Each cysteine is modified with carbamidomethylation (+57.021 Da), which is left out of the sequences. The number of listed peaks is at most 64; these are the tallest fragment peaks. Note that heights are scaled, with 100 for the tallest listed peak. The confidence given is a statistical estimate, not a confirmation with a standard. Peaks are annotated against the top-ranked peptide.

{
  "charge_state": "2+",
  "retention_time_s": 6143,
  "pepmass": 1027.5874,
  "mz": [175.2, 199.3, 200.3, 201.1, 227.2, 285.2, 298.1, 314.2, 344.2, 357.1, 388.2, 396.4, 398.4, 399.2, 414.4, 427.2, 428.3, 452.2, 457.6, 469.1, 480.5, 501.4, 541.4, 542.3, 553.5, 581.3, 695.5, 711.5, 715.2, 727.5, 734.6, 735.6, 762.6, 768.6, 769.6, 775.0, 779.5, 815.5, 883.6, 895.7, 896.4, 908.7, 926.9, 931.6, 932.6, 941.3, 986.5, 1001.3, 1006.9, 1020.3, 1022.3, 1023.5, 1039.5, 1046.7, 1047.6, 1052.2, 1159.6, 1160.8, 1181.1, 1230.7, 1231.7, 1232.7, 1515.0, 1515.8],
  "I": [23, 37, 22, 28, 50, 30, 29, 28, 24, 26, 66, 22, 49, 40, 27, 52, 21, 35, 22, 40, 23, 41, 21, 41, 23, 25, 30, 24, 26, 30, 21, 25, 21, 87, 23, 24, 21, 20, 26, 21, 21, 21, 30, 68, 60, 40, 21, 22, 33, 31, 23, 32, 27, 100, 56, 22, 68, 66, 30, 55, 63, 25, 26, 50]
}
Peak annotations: 175.2 [y1+] | 199.3 [a2+] | 227.2 [b2+] | 388.2 [y4+] | 427.2 [b4+] | 428.3 [b4+ iso1] | 501.4 [y5+] | 711.5 [b7+] | 768.6 [y8+] | 769.6 [y8+ iso1] | 895.7 [b9+] | 931.6 [y9+] | 1046.7 [y10+] | 1047.6 [y10+ iso1] | 1159.6 [y11+] | 1230.7 [y12+] | 1515.0 [y15+]
Sequence: LLAELNGLALDYPAVIAAAR
Probability: 99%
PTMs: none | Chemical formula: C94H156N24O27 | Precursor mass error: +1.5 ppm | Backbone bonds with an ion: 12 of 19 | Source protein: 4-diphosphocytidyl-2-C-methyl-D-erythritol kinase (ispE, A9VX42) | Position in protein: 115-134 | Measured neutral mass: 2053.160 Da | Stretches of unproven order: A3-E4, N6-G7, P13-V15

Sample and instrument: The sample under study is from Methylorubrum extorquens PA1. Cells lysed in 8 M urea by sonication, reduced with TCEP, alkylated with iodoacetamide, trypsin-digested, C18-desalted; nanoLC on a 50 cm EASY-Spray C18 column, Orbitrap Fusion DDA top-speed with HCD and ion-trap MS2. Sample conditions: strain: PA1; material: bacterial cells. The protein sample was treated with trypsin for digestion. The peptide ions were fragmented by HCD; the mass spectrometer was Orbitrap Fusion. Fragment masses are of low resolution, good to about 0.5 m/z.